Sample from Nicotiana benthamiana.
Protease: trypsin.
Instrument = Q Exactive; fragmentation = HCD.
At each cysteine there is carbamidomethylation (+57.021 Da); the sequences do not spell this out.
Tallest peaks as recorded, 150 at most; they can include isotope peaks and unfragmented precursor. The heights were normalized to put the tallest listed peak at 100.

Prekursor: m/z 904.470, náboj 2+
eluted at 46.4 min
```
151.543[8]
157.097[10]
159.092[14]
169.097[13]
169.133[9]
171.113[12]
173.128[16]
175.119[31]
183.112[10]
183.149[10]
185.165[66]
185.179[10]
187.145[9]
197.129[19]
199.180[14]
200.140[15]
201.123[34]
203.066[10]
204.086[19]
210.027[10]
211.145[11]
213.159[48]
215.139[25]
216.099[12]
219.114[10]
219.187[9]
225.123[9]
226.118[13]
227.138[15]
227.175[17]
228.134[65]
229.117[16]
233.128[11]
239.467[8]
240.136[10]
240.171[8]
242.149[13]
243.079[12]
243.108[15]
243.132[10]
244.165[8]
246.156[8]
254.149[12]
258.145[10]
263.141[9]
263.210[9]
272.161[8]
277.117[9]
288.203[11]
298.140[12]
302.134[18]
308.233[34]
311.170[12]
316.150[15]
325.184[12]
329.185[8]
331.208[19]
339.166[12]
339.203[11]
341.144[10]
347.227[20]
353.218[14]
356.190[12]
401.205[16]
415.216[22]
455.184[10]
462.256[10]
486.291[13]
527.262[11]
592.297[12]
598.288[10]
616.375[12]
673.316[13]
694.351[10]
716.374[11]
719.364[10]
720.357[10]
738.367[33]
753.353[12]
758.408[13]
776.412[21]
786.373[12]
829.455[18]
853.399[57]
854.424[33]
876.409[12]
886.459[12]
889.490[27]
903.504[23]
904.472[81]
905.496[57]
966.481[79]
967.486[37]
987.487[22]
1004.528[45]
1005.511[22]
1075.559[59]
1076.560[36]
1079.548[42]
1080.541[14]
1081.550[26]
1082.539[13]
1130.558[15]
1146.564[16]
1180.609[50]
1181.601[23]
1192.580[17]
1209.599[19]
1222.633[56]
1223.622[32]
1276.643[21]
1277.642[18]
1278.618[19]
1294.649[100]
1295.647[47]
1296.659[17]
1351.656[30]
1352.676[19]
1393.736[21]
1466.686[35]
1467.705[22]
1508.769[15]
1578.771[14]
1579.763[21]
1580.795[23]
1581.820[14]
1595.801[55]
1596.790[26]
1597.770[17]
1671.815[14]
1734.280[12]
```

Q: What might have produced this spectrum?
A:
* VLSDVNTLLDFEDSLK, very high, 99%

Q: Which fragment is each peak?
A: a2 = 185.165 | b2 = 213.159 | int. LSD-H2O = 298.140 | int. SDV = 302.134 | int. LSD = 316.150 | y3 = 347.227 | b4 = 415.216 | y4 = 462.256 | y6-H2O = 720.357 | y6 = 738.367 | y7 = 853.399 | precursor^2 = 904.472 | y8 = 966.481 | y8+i = 967.486 | y9 = 1079.548 | y10 = 1180.609 | y11-H2O = 1276.643 | y11-H2O+i = 1277.642 | y11 = 1294.649 | y11+i = 1295.647 | y11+2i = 1296.659 | y12 = 1393.736 | y13 = 1508.769 | y14-NH3 = 1578.771 | y14-NH3+i = 1579.763 | y14 = 1595.801

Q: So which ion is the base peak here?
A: The m/z 1294.649 peak is y11, meaning the last 11 residues (NTLLDFEDSLK), charge 1+.

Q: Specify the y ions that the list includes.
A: y3, y4, y6, y7, y8, y9, y10, y11, y12, y13 and y14.